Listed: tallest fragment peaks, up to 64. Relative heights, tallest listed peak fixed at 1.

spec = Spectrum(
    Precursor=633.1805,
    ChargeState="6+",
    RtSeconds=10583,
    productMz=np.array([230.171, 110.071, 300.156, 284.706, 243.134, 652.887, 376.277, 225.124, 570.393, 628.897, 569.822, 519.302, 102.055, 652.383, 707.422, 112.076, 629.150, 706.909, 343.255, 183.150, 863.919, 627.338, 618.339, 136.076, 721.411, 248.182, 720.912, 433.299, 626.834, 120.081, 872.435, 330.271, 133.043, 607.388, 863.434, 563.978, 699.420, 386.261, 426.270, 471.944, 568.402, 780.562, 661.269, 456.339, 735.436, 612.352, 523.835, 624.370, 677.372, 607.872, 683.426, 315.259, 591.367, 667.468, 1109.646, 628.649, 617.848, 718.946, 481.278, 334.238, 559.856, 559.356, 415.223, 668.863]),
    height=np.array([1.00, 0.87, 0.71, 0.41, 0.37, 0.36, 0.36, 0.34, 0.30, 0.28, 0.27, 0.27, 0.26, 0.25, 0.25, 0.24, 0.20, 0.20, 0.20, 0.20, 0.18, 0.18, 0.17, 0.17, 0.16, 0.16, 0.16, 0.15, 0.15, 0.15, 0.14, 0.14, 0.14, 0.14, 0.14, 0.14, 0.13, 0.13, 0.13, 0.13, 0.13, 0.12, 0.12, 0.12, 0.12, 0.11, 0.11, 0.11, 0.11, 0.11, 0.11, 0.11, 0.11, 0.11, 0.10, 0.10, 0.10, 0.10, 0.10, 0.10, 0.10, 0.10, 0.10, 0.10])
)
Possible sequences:
  [+42.0106]-SIGVPIK[+229.1629]VLHEAEGHIVTC[+57.0215]ETNTGEVYRGK[+229.1629], 90%
Monoisotopic mass: 3793.0238 Da; Explained intensity: 50%; Cleavages seen: 9 of 29; Protein: Small nuclear ribonucleoprotein Sm D3 (Snrpd3, P62320); Organism: Mus musculus; Measured neutral mass: 3793.039 Da
Fragment matches:
102.055 a1
110.071 immonium H
133.043 immonium C(cam)
136.076 immonium Y
225.124 b2-H2O
230.171 whole tag
243.134 b2
300.156 b3
376.277 y1
426.270 y5 2+
433.299 y2
519.302 y7 2+
568.402 int(PIK[+229.1629])
569.822 y8 2+
617.848 y9-H2O 2+
618.339 y9-NH3 2+
667.468 int(VPIK[+229.1629])
668.863 y10-NH3 2+
677.372 y10 2+
735.436 y4-NH3
780.562 int(PIK[+229.1629]VL)
863.434 y13-H2O 2+
863.919 y13-NH3 2+
872.435 y13 2+

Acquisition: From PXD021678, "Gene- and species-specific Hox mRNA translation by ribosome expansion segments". Sample origin: Mus musculus. Recorded for this sample: strain: C3H/10T1/2; material: cell lysate; extract: 4xS1m aptamer RNA pulldown, RNase A eluate. Cleaved with trypsin. Which instrument and fragmentation? LTQ Orbitrap Elite and HCD.